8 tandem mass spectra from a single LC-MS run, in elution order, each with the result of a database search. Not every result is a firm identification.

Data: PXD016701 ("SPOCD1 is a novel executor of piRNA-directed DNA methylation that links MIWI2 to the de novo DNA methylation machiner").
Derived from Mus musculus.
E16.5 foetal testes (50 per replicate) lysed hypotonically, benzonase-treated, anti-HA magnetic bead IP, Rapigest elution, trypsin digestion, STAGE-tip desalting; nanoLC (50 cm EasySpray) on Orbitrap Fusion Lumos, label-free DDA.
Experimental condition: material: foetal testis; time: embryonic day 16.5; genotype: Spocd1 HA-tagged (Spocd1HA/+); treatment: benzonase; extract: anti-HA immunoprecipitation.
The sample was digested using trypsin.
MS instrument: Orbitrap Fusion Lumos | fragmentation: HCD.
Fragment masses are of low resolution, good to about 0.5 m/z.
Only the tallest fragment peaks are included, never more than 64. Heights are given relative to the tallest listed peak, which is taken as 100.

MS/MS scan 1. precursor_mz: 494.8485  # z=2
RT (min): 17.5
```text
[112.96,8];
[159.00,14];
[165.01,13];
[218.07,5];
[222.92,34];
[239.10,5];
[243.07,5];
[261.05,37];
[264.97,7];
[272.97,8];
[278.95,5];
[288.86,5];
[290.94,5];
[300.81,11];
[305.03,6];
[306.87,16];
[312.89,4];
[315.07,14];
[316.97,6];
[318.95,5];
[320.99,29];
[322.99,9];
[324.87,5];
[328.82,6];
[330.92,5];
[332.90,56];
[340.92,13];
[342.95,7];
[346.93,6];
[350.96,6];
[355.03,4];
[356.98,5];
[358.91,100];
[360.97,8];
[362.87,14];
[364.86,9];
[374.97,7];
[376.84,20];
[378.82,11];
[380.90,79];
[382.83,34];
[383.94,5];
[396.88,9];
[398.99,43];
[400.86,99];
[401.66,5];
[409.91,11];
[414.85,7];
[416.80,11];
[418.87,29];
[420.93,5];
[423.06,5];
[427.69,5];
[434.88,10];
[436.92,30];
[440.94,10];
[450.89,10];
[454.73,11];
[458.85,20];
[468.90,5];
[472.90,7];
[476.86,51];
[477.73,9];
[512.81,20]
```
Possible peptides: not identified

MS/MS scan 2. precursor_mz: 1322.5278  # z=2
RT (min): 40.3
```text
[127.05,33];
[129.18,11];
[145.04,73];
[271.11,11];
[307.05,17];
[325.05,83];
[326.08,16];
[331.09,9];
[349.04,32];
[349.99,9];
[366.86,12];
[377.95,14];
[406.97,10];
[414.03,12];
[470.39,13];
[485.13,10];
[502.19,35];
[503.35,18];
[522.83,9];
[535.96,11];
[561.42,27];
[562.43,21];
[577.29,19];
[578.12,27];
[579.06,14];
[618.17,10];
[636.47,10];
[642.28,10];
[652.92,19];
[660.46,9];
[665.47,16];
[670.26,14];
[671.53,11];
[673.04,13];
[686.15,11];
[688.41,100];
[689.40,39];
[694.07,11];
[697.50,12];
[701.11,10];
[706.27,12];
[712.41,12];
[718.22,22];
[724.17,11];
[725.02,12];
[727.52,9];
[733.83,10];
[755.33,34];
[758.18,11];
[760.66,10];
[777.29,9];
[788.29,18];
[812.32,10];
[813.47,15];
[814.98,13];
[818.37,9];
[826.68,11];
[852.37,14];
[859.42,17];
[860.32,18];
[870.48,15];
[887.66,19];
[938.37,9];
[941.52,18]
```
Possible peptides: unassigned

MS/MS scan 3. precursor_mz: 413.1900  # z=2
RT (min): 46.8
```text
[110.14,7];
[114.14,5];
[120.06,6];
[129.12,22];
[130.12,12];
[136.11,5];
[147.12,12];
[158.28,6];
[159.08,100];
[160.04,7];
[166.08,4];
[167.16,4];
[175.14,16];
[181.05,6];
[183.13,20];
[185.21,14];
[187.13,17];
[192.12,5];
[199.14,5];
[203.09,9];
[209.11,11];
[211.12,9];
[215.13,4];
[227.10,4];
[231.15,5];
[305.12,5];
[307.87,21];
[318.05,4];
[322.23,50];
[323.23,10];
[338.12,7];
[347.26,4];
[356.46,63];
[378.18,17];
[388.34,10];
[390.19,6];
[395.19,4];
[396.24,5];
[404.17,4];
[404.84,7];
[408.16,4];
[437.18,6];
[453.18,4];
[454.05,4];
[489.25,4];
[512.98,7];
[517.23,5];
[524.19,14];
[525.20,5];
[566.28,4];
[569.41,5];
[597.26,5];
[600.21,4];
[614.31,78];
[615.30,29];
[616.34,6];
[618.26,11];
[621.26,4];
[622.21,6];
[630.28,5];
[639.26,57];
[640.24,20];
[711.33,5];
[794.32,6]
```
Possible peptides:
1) SVDSDFR, 0.90
Monoisotopic mass: 824.3664 Da
Explained peaks:
mz,ion
175.14,y_1
322.23,y_2
437.18,y_3
524.19,y_4
639.26,y_5
187.13,b_2
621.26,y_5-H2O
159.08,a_2
120.06,imm(F)
525.20,y_4 M+1
640.24,y_5 M+1

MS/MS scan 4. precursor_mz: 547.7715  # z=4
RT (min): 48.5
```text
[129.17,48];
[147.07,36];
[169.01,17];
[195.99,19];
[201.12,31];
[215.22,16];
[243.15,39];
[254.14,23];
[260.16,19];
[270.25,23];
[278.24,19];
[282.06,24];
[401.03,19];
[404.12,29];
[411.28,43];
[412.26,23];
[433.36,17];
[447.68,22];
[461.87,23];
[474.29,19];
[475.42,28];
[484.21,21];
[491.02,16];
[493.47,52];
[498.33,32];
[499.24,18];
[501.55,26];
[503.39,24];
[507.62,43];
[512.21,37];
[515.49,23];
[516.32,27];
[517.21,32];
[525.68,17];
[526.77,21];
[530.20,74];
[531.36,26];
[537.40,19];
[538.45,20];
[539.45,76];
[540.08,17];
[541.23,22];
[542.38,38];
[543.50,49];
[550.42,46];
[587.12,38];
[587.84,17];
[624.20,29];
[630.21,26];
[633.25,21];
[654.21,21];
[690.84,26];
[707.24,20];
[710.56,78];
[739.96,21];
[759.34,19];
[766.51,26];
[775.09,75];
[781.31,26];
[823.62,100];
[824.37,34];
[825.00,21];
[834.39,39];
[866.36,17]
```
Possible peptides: unknown

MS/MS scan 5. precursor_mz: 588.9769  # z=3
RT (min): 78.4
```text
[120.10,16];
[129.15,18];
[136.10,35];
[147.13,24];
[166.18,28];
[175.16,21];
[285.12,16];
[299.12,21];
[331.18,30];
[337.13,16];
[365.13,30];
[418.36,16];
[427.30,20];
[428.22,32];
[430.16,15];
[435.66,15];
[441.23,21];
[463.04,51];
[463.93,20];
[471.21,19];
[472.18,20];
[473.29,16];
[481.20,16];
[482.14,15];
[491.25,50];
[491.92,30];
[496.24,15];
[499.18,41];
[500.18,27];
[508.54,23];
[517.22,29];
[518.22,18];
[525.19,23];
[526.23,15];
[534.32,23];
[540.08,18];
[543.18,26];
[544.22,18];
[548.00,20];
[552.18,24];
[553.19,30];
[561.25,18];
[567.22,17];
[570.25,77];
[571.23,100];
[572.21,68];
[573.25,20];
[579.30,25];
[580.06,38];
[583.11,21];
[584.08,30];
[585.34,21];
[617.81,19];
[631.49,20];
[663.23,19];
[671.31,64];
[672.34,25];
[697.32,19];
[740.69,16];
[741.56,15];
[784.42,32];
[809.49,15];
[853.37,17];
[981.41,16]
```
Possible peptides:
1) FHRPVSEQIVSFYR, 0.95
Monoisotopic mass: 1763.9107 Da
Explained peaks:
mz,ion
175.16,y_1
671.31,y_5
784.42,y_6
663.23,y_11²⁺
809.49,y_13²⁺
540.08,y_13³⁺
285.12,b_2
441.23,b_3
853.37,b_7
427.30,b_7²⁺
981.41,b_8
491.25,b_8²⁺
548.00,b_9²⁺
418.36,b_7-H2O²⁺
583.11,p-H2O³⁺
120.10,imm(F)
136.10,imm(Y)
672.34,y_5 M+1

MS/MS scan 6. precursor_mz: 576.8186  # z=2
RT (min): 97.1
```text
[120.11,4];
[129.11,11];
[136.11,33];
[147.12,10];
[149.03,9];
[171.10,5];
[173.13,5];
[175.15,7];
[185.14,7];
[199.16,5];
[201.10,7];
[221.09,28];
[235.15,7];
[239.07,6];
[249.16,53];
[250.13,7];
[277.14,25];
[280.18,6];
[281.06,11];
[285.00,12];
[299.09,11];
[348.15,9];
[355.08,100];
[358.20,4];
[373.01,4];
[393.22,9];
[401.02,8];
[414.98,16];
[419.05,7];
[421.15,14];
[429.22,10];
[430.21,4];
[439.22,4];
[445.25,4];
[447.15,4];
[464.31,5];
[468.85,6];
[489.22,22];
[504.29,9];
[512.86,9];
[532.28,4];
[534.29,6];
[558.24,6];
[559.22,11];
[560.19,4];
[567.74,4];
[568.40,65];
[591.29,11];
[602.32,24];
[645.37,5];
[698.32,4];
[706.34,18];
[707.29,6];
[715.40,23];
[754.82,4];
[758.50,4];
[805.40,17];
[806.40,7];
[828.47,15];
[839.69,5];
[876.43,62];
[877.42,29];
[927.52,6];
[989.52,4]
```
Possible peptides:
1) YLAVDSPFLK, 0.95
Monoisotopic mass: 1151.6227 Da
Explained peaks:
mz,ion
147.12,y_1
504.29,y_4
591.29,y_5
706.34,y_6
805.40,y_7
876.43,y_8
989.52,y_9
277.14,b_2
348.15,b_3
447.15,b_4
129.11,y_1-H2O
429.22,b_4-H2O
249.16,a_2
534.29,a_5
567.74,p-H2O²⁺
120.11,imm(F)
707.29,y_6 M+1
806.40,y_7 M+1
877.42,y_8 M+1

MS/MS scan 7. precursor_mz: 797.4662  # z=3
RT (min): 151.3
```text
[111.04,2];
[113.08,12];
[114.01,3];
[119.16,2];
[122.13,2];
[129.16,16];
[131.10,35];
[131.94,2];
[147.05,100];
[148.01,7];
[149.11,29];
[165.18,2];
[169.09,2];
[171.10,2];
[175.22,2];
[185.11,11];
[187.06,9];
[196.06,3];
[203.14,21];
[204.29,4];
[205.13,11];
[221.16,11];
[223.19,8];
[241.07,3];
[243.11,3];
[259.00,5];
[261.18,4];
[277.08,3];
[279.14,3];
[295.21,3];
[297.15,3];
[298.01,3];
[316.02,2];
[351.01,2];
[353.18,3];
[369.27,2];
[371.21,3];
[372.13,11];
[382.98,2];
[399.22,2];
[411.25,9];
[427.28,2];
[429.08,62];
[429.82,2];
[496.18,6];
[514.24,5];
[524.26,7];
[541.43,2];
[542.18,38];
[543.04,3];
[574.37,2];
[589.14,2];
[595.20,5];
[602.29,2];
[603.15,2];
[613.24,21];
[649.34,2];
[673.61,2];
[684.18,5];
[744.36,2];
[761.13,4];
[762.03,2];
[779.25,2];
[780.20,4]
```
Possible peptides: none found

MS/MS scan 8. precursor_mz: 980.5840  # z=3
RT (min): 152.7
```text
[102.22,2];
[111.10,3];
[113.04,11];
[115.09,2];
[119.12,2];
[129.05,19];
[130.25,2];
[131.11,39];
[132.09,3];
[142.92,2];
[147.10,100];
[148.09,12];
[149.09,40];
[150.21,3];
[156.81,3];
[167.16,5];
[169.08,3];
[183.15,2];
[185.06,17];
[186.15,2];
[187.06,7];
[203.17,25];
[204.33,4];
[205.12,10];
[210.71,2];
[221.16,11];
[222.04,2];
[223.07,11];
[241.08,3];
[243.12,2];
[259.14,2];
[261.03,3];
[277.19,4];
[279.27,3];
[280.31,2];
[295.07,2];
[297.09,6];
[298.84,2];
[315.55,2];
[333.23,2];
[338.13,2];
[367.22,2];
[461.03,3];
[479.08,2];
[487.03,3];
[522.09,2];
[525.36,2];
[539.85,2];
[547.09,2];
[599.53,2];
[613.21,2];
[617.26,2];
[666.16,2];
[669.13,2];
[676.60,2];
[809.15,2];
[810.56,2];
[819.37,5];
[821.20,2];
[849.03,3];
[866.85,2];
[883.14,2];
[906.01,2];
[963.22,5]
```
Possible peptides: unidentified